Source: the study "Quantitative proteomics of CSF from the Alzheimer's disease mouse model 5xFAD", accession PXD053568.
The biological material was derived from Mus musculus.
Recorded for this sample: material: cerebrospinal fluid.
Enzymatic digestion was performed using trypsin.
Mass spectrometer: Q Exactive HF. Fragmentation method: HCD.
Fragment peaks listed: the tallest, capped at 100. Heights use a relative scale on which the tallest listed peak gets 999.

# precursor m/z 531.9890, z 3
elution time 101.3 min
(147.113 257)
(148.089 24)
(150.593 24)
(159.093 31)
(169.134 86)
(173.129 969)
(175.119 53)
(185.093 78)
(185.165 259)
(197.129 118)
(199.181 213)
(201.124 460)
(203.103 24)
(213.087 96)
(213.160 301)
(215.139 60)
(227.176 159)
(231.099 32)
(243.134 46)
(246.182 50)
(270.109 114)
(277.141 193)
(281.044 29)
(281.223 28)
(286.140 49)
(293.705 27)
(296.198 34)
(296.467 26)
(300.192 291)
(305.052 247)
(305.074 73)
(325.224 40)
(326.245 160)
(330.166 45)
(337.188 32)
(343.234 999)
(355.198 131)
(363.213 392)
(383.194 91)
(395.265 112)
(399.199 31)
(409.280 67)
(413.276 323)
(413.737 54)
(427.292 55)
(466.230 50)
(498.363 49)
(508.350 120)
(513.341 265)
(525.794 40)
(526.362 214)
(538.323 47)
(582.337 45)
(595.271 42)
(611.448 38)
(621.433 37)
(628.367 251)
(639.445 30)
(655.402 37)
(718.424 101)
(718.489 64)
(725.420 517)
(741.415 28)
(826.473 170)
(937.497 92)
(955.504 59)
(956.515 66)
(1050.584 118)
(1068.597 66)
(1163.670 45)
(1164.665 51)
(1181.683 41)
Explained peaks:
ion	m/z
y1	147.113
y2	246.182
y3	343.234
y5	513.341
y6	628.367
y7	725.420
y7²⁺	363.213
y8	826.473
y8²⁺	413.737
y9	955.504
y10	1068.597
y11	1181.683
b2	201.124
b3	300.192
b4	413.276
b5	526.362
b6	639.445
y3-H2O	325.224
y9-H2O	937.497
y10-H2O	1050.584
y10-H2O²⁺	525.794
y11-H2O	1163.670
y11-H2O²⁺	582.337
b4-H2O	395.265
b5-H2O	508.350
b6-H2O	621.433
a2	173.129
a5	498.363
a6	611.448
int(PV-CO)	169.134
int(PD-CO)	185.093
int(VI-CO)	185.165
int(PV)	197.129
int(IL-CO)	199.181
int(ET-CO)	203.103
int(PD)	213.087
int(VI)	213.160
int(IE-CO)	215.139
int(IL)	227.176
int(ET)	231.099
int(IE)	243.134
int(PDG)	270.109
int(DGI)	286.140
int(VIL)	326.245
int(PDGI)	383.194
y9 13C	956.515
y11-H2O 13C	1164.665
Plausible peptides:
- TVVILIETPDGIPVK, 99%
Share of listed intensity explained: 84%
Cleavages seen: 12 of 14
Order taken from the database: T1-V2, G11-I12